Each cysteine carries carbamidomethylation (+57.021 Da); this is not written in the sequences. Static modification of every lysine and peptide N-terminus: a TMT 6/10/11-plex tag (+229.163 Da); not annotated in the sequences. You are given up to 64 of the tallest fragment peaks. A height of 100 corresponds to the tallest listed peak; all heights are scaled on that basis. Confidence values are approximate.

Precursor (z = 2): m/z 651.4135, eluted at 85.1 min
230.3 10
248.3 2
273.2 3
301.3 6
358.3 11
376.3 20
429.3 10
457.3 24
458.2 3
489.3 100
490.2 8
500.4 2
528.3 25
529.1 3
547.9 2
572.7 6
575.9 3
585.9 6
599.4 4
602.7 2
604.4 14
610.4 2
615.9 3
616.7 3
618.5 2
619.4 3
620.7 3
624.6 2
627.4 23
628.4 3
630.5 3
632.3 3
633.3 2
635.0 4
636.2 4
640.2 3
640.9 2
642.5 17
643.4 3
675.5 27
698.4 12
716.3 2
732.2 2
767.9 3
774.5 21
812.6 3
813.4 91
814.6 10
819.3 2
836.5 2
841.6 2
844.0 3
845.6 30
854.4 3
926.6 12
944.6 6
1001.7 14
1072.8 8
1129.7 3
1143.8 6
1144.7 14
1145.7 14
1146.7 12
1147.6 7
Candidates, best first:
1. QVAGLDLK: 99%
Modified residues: only the fixed ones; Elemental formula: C53[13C]8H106N12[15N]2O16; Calculated monoisotopic mass: 1300.8120 Da; Error: +0.3 ppm; Backbone bonds with an ion: 6 of 7; Protein: Importin subunit beta-2 (PAPYR_4614, A0ABQ8UJC2); Position in protein: 65-72; Protein's organism: Paratrimastix pyriformis; Order not shown by the fragments: G4-L5
Peak labels:
mz,ion
358.3,b1
376.3,y1
429.3,a2
457.3,b2
458.2,b2 isotope
489.3,y2
490.2,y2 isotope
500.4,a3
528.3,b3
529.1,b3 isotope
604.4,y3
642.5,p-H2O²⁺
698.4,b5
774.5,y5
813.4,b6
814.6,b6 isotope
845.6,y6
926.6,b7
944.6,y7

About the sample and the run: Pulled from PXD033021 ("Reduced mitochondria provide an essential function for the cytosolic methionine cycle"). Taxon: Paratrimastix pyriformis. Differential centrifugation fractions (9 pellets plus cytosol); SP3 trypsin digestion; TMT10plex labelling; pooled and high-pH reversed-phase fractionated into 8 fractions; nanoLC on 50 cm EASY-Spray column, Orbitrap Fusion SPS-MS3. The sample: material: cells; tmt channels: differential centrifugation subcellular fractions (LOPIT). Peptides were produced with trypsin as the protease. For these measurements the instrument was Orbitrap Fusion and fragmentation was done by CID. Fragment tolerance: 0.5 m/z.